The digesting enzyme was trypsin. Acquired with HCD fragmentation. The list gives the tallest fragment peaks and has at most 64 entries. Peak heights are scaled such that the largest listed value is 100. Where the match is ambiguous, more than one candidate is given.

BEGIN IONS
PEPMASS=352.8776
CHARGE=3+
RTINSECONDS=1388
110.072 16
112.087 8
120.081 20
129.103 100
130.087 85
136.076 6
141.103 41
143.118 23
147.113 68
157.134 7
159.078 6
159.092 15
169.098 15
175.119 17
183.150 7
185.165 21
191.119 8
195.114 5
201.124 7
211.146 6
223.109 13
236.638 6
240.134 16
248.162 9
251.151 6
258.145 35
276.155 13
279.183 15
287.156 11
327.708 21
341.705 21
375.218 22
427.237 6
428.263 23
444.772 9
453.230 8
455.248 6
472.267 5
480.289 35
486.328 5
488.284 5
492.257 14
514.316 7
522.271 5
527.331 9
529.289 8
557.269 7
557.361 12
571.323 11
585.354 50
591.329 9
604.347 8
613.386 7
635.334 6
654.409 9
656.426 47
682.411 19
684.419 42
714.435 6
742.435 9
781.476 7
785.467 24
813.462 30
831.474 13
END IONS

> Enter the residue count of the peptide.
9 residues long.

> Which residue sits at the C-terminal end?
The residue is lysine (K).

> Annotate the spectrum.
112.087 = imm. R-NH3 | 120.081 = imm. F | 129.103 = y1-H2O | 130.087 = y1-NH3 | 141.103 = a2 | 147.113 = y1 | 169.098 = b2 | 183.150 = int(PL-CO) | 211.146 = int(PL) | 236.638 = b4^2 | 258.145 = y2-H2O | 276.155 = y2 | 341.705 = b6^2 | 375.218 = y3 | 444.772 = y7^2 | 455.248 = b4-NH3 | 472.267 = b4 | 480.289 = y8^2 | 514.316 = int(FRPL) | 585.354 = y5 | 654.409 = a6 | 682.411 = b6 | 781.476 = b7

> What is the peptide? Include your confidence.
PAFRPLVEK
Match probability: 99%

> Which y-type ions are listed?
y1, y2, y3, y5, y7 and y8.